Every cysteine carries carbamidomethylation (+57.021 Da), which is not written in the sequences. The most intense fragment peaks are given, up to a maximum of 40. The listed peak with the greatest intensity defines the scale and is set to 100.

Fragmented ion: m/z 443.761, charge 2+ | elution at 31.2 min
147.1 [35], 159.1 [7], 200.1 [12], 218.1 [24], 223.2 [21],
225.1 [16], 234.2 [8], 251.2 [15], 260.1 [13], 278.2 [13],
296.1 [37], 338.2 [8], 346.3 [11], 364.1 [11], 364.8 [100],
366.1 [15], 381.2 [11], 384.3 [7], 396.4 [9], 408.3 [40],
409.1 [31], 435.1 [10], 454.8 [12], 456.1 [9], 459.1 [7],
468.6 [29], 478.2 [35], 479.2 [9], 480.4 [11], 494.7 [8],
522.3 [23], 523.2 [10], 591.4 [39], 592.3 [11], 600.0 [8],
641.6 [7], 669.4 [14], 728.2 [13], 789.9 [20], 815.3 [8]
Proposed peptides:
#1 ASHILFAK [confident, 99%]
Calculated monoisotopic mass: 885.5072 Da
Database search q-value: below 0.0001
Protein's organism: Filifactor alocis
Measured neutral mass: 885.507 Da
Residues the ladder does not order: none
Explained peaks: 147.1 -> y1 | 159.1 -> b2 | 200.1 -> y2-H2O | 218.1 -> y2 | 278.2 -> b3-H2O | 296.1 -> b3 | 364.8 -> y6²⁺ | 381.2 -> a4 | 408.3 -> y7²⁺ | 478.2 -> y4 | 479.2 -> y4 isotope | 522.3 -> b5 | 523.2 -> b5 isotope | 591.4 -> y5 | 592.3 -> y5 isotope | 669.4 -> b6 | 728.2 -> y6 | 815.3 -> y7

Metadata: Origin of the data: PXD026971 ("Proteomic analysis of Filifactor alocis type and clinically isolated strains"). The sample is from Filifactor alocis. Experimental condition: material: cells; medium: fastidious anaerobe agar; time: 3 days; extract: tryptic digest (PreOmics iST). Enzymatic digestion was performed using trypsin. The measurements used Orbitrap Fusion as the mass spectrometer and HCD for fragmentation. The fragment scans are low resolution (about ±0.5 m/z).